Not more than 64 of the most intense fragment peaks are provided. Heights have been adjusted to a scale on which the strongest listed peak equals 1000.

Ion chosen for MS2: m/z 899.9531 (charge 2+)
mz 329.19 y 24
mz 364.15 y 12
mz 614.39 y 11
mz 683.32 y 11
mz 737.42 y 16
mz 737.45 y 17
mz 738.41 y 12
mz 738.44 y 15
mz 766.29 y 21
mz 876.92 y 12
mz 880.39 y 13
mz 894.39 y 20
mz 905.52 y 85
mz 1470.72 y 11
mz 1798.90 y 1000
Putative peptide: SFESGEEKPAPPTIPGR - 90%
Mods: none | Formula: C79H123N21O27 | Precursor mass error: +1.1 ppm | Explained intensity: 93% | Bond coverage: 5 of 16 | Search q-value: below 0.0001 | Taxon: Brucella abortus | Order not shown by the fragments: S1-E3, S4-E7, P9-A10, P11-I14, P15-R17
Peak labels:
- 329.19: y3
- 364.15: b3
- 737.42: y7
- 766.29: b7
- 894.39: b8
- 905.52: y9
- 1470.72: b14
- 1798.90: precursor

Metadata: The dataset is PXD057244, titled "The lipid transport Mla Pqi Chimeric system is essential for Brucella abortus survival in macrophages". The sample analysed here came from Brucella abortus. Recorded for this sample: material: cell lysate; extract: Strep-tag affinity pull-down of MpcA (MagStrep XT beads). Proteolysis was carried out with trypsin. Run on timsTOF Pro.